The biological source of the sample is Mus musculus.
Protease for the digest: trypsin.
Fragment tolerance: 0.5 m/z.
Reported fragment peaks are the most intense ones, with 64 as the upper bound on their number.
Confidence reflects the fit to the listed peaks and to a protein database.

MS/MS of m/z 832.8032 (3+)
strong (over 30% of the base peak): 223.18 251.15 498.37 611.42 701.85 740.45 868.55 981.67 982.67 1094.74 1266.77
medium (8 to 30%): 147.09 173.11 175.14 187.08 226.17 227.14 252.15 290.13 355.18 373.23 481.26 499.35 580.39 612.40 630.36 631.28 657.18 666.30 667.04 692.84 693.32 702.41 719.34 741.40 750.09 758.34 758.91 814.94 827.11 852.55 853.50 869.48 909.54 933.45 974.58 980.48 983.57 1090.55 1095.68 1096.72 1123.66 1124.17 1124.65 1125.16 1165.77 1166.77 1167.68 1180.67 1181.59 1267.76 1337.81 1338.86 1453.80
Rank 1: HLTQALKDHDATAILQELPLLR, 98%
Modifications: none; Chemical formula: C111H186N32O33; Theoretical neutral mass: 2495.3860 Da; Mass error: +0.7 ppm; Bond coverage: 12 of 21; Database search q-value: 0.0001; From protein: BPI fold-containing family B member 1 (Bpifb1, Q61114); Protein's organism: Mus musculus; Measured neutral mass: 2495.388 Da; Residues whose order the peaks leave open: T3-D10, P19-L21
Annotated peaks: 175.14: y(1), 498.37: y(4), 611.42: y(5), 740.45: y(6), 868.55: y(7), 981.67: y(8), 1094.74: y(9), 1165.77: y(10), 1266.77: y(11), 1337.81: y(12), 1123.66: y(20)(2+), 1180.67: y(21)(2+), 251.15: b(2), 580.39: b(10)(2+), 666.30: b(12)(2+), 701.85: b(13)(2+), 758.34: b(14)(2+), 814.94: b(15)(2+), 692.84: b(13)-H2O(2+), 223.18: a(2), 827.11: prec-H2O(3+), 499.35: y(4) M+1, 869.48: y(7) M+1, 982.67: y(8) M+1, 1267.76: y(11) M+1, 1338.86: y(12) M+1